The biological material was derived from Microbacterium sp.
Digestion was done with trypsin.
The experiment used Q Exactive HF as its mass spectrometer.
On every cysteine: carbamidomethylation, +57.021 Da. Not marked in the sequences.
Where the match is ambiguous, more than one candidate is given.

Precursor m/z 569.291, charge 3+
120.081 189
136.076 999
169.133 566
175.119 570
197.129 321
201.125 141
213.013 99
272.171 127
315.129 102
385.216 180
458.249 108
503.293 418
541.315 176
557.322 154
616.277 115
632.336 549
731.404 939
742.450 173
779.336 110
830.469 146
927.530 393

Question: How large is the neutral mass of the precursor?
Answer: 1704.851 Da, where the mass equals 3 times (m/z − 1.00728).

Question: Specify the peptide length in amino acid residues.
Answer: It has 16 residues.

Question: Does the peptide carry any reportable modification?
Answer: No modification to report.

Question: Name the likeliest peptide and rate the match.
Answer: {"AGGEMVAYPVVETVQR": "almost certain"}

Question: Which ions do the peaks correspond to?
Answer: immonium Y = 136.076, y6 = 731.404, y1 = 175.119, int(PV-CO) = 169.133, y5 = 632.336, y4 = 503.293, y8 = 927.530, int(PV) = 197.129, y3-NH3 = 385.216, y7 = 830.469, int(TV) = 201.125, b7 = 616.277, b8 = 779.336, b4 = 315.129

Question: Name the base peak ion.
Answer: What appears at m/z 136.076 is immonium Y, namely the immonium ion of tyrosine.

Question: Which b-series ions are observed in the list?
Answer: b4, b7 and b8.

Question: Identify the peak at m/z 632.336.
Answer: The peak at m/z 632.336 is y5: the last 5 residues (ETVQR), charge 1+.